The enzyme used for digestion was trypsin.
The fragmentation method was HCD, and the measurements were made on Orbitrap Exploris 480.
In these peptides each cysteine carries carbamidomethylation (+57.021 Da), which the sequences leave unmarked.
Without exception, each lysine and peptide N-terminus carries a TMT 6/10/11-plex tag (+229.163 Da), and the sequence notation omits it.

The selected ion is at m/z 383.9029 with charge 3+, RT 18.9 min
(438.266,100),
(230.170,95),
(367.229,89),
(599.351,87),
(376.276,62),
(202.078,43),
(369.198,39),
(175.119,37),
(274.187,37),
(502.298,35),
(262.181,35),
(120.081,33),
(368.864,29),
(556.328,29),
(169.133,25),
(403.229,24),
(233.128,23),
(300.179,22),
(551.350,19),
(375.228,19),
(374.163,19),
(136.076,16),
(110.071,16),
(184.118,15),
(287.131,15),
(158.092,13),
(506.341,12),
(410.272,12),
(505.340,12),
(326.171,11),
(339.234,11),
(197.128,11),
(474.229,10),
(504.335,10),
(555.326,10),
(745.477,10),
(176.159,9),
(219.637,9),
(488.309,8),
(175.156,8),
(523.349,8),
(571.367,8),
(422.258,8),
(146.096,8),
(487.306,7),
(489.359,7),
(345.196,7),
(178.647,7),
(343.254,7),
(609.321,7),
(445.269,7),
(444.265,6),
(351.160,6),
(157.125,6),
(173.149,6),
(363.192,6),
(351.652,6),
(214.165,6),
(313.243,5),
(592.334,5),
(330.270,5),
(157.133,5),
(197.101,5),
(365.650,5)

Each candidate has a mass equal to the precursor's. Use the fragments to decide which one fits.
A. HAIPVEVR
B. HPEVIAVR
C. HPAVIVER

A fits best. Matches (b and y ions) = 11 for A, 4 for B and 4 for C.

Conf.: very high
Peak labels:
b2: 438.266
cleaved tag: 230.170
b1: 367.229
y5: 599.351
y1: 175.119
y2: 274.187
y4: 502.298
internal-PV-28: 169.133
y3: 403.229
y5^2+: 300.179
b3: 551.350
imm(H): 110.071
b1^2+: 184.118
y1-17: 158.092
a2: 410.272
internal-PVE: 326.171
a1: 339.234
internal-PV: 197.128
b2^2+: 219.637